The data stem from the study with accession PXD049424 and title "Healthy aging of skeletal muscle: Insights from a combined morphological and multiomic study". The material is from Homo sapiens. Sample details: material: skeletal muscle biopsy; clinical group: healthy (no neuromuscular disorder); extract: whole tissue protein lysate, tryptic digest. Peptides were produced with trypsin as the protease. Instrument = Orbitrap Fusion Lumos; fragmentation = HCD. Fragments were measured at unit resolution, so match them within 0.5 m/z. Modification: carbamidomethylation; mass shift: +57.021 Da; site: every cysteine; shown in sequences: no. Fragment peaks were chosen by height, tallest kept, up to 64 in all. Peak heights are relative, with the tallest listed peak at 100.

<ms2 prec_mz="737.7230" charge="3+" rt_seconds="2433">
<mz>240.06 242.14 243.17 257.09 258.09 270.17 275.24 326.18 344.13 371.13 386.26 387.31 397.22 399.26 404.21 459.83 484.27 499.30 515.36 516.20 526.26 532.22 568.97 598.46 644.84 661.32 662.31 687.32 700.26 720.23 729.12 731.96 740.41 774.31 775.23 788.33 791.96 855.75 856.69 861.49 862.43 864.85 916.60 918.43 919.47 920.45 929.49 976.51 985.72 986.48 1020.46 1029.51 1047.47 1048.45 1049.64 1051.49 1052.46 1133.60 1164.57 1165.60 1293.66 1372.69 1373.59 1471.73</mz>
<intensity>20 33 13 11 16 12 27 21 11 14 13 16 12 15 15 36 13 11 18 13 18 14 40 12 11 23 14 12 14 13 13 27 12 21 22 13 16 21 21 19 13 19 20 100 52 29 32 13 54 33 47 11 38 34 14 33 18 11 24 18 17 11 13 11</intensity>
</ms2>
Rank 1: IKLEQQVD(-18.01)DLEGSLEQEKK
Confidence: low, 45%
Other possibilities: IKLEQQVDD(-18.01)LEGSLEQEKK, low, 45%
The site of the modification is ambiguous.
Neutral mass: 2210.147 Da
Fragment annotation (first sequence): 275.24 is y(2); 404.21 is y(3); 532.22 is y(4); 661.32 is y(5); 774.31 is y(6); 861.49 is y(7); 918.43 is y(8); 459.83 is y(8)(2+); 1047.47 is y(9); 1372.69 is y(12); 687.32 is y(12)(2+); 1471.73 is y(13); 864.85 is y(15)(2+); 985.72 is y(17)(2+); 700.26 is y(18)(3+); 242.14 is b(2); 484.27 is b(4); 740.41 is b(6); 371.13 is b(6)(2+); 1051.49 is b(9); 526.26 is b(9)(2+); 1164.57 is b(10); 1293.66 is b(11); 258.09 is y(2)-NH3; 386.26 is y(3)-H2O; 1029.51 is y(9)-H2O; 976.51 is y(17)-H2O(2+); 731.96 is p-H2O(3+); 862.43 is y(7) 13C; 919.47 is y(8) 13C; 1052.46 is b(9) 13C; 1165.60 is b(10) 13C